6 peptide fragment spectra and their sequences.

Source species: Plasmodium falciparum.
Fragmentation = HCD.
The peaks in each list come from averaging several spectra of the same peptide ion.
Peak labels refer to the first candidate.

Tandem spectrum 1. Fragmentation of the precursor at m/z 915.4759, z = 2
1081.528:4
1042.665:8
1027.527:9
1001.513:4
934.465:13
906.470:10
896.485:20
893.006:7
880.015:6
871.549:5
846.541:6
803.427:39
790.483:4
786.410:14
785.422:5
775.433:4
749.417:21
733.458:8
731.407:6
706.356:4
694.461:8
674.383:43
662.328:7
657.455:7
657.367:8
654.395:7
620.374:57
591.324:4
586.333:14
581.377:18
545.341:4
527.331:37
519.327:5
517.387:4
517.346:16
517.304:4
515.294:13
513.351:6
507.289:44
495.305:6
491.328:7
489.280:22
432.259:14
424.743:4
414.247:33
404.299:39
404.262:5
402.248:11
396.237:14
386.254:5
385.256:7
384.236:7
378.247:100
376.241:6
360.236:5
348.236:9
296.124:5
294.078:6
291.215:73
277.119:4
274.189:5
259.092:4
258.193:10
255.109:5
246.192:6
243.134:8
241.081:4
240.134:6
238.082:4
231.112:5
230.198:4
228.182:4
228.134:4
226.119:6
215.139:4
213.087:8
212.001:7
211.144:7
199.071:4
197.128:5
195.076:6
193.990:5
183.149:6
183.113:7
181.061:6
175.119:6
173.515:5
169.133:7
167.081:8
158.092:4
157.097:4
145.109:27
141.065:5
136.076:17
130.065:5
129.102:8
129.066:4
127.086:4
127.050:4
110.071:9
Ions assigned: 145.11 [whole tag] | 215.14 [internal-LE-CO] | 230.20 [a1] | 241.08 [internal-EE-H2O] | 243.13 [internal-LE] | 258.19 [b1] | 259.09 [internal-EE] | 274.19 [y1-NH3] | 277.12 [internal-FE] | 291.22 [y1] | 360.24 [y2-H2O] | 378.25 [y2] | 404.26 [a3] | 414.25 [b3-H2O] | 432.26 [b3] | 489.28 [y3-H2O] | 507.29 [y3] | 517.35 [a4] | 527.33 [b4-H2O] | 545.34 [b4] | 620.37 [y4] | 674.38 [b5] | 731.41 [y5-H2O] | 749.42 [y5] | 775.43 [a6] | 785.42 [b6-H2O] | 803.43 [b6] | 896.49 [y6] | 906.47 [prec-H2O++] | 934.47 [b7] | 1027.53 [y7] | 1081.53 [b8]
Proposed peptides:
* (itraq4)-ISSLEEMFEIESK(itraq4)	confident

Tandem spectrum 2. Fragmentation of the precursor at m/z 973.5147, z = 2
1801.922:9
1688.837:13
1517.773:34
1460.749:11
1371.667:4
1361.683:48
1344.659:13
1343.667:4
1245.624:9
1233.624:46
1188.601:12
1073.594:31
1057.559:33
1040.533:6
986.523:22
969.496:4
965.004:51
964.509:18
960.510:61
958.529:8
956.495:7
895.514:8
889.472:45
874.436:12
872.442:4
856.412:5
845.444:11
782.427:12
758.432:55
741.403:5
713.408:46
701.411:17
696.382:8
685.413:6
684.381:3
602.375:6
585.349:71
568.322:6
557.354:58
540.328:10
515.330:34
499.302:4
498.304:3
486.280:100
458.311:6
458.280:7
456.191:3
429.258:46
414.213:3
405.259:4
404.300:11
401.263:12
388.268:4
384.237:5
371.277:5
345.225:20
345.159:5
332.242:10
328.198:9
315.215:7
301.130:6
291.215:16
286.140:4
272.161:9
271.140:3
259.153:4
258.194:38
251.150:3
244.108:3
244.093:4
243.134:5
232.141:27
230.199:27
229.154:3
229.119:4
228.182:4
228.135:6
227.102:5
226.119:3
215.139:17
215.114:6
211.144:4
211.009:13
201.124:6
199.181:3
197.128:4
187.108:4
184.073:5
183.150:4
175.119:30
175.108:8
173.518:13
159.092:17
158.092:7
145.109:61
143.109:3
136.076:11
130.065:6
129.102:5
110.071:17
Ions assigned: 145.11 [whole tag] | 158.09 [y1-NH3] | 159.09 [imm. W] | 175.12 [y1] | 215.11 [y2-NH3] | 228.14 [internal-VQ] | 230.20 [a1] | 232.14 [y2] | 244.11 [internal-GW] | 258.19 [b1] | 271.14 [internal-NGV] | 301.13 [internal-GWG] | 315.22 [b2] | 328.20 [y3-NH3] | 345.16 [internal-C(cam)LA] | 345.23 [y3] | 401.26 [a3] | 414.21 [internal-GWGL] | 429.26 [b3] | 458.28 [a4] | 458.31 [y4] | 486.28 [b4] | 498.30 [y5-NH3] | 515.33 [y5] | 557.35 [a5] | 568.32 [b5-NH3] | 585.35 [b5] | 684.38 [y6-NH3] | 685.41 [a6] | 696.38 [b6-NH3] | 701.41 [y6] | 713.41 [b6] | 741.40 [y7-NH3] | 758.43 [y7] | 856.41 [b7-NH3] | 872.44 [y8-NH3] | 889.47 [y8] | 958.53 [a8] | 960.51 [y9] | 964.51 [prec-H2O++] | 965.00 [prec-NH3++] | 969.50 [b8-NH3] | 986.52 [b8] | 1040.53 [b9-NH3] | 1057.56 [b9] | 1073.59 [y10] | 1188.60 [b10] | 1233.62 [y11] | 1245.62 [b11] | 1344.66 [y12-NH3] | 1361.68 [y12] | 1460.75 [y13] | 1517.77 [y14] | 1688.84 [y16]
Proposed peptides:
* (itraq4)-LGNGVQC(cam)LAMGWGLLGR	confident

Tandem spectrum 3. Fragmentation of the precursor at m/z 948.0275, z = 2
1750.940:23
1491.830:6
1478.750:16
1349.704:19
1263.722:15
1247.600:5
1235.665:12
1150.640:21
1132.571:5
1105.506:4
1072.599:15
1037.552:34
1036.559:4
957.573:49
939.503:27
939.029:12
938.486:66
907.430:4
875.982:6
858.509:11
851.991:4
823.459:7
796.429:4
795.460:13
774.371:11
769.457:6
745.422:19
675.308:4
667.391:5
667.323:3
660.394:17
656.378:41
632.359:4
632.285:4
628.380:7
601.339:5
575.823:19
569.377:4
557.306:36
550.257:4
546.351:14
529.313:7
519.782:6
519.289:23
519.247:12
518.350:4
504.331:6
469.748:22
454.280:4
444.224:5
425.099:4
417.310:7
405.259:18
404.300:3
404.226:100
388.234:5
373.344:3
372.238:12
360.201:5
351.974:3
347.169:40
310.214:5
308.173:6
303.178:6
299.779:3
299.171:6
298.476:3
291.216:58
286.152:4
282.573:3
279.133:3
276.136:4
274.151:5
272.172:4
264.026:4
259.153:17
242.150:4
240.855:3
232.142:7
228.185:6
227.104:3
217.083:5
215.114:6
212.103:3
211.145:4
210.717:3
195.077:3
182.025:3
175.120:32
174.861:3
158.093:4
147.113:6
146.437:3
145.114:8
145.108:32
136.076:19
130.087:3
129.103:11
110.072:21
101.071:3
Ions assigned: 136.08 [imm. Y] | 145.11 [whole tag] | 158.09 [y1-NH3] | 175.12 [y1] | 215.11 [y2-NH3] | 217.08 [internal-DT] | 232.14 [y2] | 286.15 [y3-NH3] | 303.18 [y3] | 404.23 [y4] | 417.31 [b1] | 518.35 [a2] | 519.25 [y5] | 546.35 [b2] | 575.82 [b7++] | 660.39 [b3] | 745.42 [y7] | 795.46 [a4] | 823.46 [b4] | 858.51 [y8] | 938.49 [b5] | 939.03 [prec-H2O++] | 939.50 [prec-NH3++] | 957.57 [y9] | 1037.55 [b6] | 1072.60 [y10] | 1150.64 [b7] | 1235.67 [y11] | 1263.72 [b8] | 1349.70 [y12] | 1478.75 [y13] | 1491.83 [b10]
Proposed peptides:
* (itraq4)-K(itraq4)ENYDVILIDTAGR	confident

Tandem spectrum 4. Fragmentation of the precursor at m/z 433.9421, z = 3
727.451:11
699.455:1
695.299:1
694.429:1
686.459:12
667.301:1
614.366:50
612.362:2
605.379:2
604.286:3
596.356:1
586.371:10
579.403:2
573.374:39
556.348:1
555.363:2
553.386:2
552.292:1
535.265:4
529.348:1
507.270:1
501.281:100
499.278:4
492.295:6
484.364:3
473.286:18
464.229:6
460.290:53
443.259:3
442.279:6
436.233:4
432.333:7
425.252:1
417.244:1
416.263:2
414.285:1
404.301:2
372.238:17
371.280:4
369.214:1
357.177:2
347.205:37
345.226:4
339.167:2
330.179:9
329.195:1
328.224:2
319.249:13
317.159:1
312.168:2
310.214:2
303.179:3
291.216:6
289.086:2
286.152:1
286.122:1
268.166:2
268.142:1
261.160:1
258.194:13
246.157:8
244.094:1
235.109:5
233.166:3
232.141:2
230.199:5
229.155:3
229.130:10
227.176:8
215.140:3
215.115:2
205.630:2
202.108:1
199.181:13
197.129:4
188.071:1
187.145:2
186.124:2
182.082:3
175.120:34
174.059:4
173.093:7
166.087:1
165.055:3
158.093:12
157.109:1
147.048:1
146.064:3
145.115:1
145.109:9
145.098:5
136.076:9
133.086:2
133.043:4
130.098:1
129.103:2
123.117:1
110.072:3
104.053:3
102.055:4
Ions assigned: 102.06 [imm. E] | 145.10 [internal-TA-CO] | 145.11 [whole tag] | 157.11 [y1-H2O] | 158.09 [y1-NH3] | 173.09 [internal-TA] | 175.12 [y1] | 187.15 [internal-LT-CO] | 197.13 [internal-LT-H2O] | 199.18 [internal-LL-CO] | 215.14 [internal-LT] | 227.18 [internal-LL] | 229.13 [y2-NH3] | 230.20 [a1] | 244.09 [internal-NE] | 246.16 [y2] | 258.19 [b1] | 310.21 [internal-LLT-H2O] | 328.22 [internal-LLT] | 329.20 [y3-H2O] | 330.18 [y3-NH3] | 339.17 [internal-NEL-H2O] | 347.21 [y3] | 357.18 [internal-NEL] | 372.24 [b2] | 442.28 [y4-H2O] | 443.26 [y4-NH3] | 460.29 [y4] | 473.29 [a3] | 501.28 [b3] | 555.36 [y5-H2O] | 556.35 [y5-NH3] | 573.37 [y5] | 586.37 [a4] | 596.36 [b4-H2O] | 614.37 [b4] | 686.46 [y6] | 699.46 [a5] | 727.45 [b5]
Proposed peptides:
* (itraq4)-LNELLLLTAR	confident

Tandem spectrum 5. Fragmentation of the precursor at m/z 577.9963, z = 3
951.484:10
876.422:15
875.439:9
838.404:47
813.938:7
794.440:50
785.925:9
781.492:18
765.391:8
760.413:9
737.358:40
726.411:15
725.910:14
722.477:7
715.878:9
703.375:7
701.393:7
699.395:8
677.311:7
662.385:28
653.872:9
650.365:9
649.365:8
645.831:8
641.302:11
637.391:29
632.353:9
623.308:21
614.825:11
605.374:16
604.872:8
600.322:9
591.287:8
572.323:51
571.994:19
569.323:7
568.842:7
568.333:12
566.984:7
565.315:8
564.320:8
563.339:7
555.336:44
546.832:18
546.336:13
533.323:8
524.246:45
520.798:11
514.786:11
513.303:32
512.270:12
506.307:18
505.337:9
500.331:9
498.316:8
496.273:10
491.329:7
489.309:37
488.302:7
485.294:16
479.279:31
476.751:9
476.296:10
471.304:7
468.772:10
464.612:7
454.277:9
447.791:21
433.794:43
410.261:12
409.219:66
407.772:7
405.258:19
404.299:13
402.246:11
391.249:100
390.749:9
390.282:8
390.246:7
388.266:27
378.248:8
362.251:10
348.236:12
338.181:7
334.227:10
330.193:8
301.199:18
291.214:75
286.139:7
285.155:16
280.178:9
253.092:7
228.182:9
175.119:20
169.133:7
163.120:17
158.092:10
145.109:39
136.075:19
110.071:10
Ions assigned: 110.07 [imm. H] | 136.08 [imm. Y] | 145.11 [whole tag] | 158.09 [y1-NH3] | 175.12 [y1] | 286.14 [internal-VDA] | 334.23 [b3++] | 338.18 [y2] | 391.25 [b4++] | 409.22 [y3] | 447.79 [b5++] | 489.31 [b6-H2O++] | 498.32 [b6++] | 500.33 [internal-K(itraq4)LN] | 524.25 [y4] | 546.34 [b7-H2O++] | 555.34 [b7++] | 571.99 [prec-H2O+++] | 572.32 [prec-NH3+++] | 604.87 [b8++] | 653.87 [b9-NH3++] | 662.39 [b9++] | 725.91 [y11++] | 726.41 [y11++ 13C] | 737.36 [y6] | 781.49 [b4] | 838.40 [y7] | 951.48 [y8]
Proposed peptides:
* (itraq4)-HK(itraq4)LNITNVDAYR	confident

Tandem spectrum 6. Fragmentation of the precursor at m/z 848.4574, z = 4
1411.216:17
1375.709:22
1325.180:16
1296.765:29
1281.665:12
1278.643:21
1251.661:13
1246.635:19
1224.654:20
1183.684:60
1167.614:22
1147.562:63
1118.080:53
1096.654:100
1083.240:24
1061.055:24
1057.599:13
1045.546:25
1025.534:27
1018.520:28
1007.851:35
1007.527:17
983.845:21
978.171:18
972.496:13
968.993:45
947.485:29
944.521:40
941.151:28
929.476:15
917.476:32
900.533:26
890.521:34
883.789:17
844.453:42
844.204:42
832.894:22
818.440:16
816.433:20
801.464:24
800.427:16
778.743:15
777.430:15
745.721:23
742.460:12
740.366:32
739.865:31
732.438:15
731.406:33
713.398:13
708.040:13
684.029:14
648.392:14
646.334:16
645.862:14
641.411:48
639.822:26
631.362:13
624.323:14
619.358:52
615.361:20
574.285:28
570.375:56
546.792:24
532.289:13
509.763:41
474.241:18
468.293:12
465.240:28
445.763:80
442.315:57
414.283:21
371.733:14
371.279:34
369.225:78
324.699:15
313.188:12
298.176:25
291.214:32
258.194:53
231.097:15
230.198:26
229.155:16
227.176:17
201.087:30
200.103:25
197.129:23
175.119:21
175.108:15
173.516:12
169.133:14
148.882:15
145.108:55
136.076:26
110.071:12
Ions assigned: 145.11 [whole tag] | 200.10 [internal-AQ] | 201.09 [internal-AE] | 230.20 [a1] | 258.19 [b1] | 291.21 [y1] | 313.19 [internal-LAQ] | 324.70 [y4++] | 371.28 [b2] | 442.32 [b3] | 445.76 [y6++] | 546.79 [y8++] | 570.38 [b4] | 631.36 [y4-NH3] | 639.82 [y10++] | 641.41 [b5] | 646.33 [y15+++] | 648.39 [y4] | 684.03 [y16+++] | 739.87 [y12++] | 740.37 [y12++ 13C] | 742.46 [b6] | 745.72 [y18+++] | 777.43 [y5] | 778.74 [y19+++] | 816.43 [y20+++] | 832.89 [y14++] | 844.20 [prec-NH3++++] | 844.45 [prec-NH3++++ 13C] | 883.79 [y22+++] | 890.52 [y6] | 917.48 [y23+++] | 941.15 [y24+++] | 944.52 [b8] | 968.99 [y15++] | 983.85 [y25+++] | 1007.53 [y26+++] | 1007.85 [y26+++ 13C] | 1025.53 [y16++] | 1057.60 [b9] | 1061.06 [y17++] | 1118.08 [y18++] | 1167.61 [y19++] | 1278.64 [y10] | 1281.67 [y21++] | 1325.18 [y22++] | 1375.71 [y23++] | 1411.22 [y24++]
Proposed peptides:
* (itraq4)-ILAQATSDLVNAIK(itraq4)ADAEGESDLENSRK(itraq4)	confident